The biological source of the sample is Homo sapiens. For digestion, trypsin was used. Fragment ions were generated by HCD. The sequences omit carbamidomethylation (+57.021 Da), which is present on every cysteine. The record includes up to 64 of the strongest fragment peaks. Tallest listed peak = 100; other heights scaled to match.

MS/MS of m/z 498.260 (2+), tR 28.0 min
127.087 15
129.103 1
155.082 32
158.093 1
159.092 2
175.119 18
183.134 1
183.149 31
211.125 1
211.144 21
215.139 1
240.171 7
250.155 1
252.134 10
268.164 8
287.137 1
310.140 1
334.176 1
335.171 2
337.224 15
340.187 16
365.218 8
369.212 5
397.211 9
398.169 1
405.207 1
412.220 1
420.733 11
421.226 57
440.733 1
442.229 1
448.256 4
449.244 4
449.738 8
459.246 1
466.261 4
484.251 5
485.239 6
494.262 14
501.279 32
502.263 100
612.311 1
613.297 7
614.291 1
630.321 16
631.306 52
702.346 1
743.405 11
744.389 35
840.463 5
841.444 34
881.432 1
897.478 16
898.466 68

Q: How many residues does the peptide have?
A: Peptide length = 9 residues.

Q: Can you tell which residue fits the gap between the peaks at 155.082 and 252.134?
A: The interval measures 97.052 and matches proline (P), residue mass 97.053.

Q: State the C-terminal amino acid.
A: It is arginine (R).

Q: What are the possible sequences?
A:
1) PGPLEPTQ[Deamidated]R | secure, 99%

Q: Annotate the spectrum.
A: 502.26 y4+ | 898.47 y8+ | 421.23 y7++ | 631.31 y5+ | 744.39 y6+ | 841.44 y7+ | 155.08 b2+ | 183.15 int. PL-CO | 211.14 int. PL | 175.12 y1+ | 340.19 int. PLE | 127.09 a2+ | 337.22 a4+ | 494.26 b5+ | 252.13 b3+ | 397.21 int. GPLE | 268.16 int. GPL | 449.74 y8++ | 365.22 b4+ | 613.30 y5-H2O+ | 485.24 y4-NH3+ | 484.25 y4-H2O+ | 412.22 y7-H2O++ | 881.43 y8-NH3+ | 158.09 y1-NH3+ | 287.14 y2-NH3+ | 440.73 y8-H2O++ | 405.21 y3+

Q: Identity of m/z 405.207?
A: The peak at m/z 405.207 is assigned to y3+, which represents the last 3 residues (TQR), charge 1+.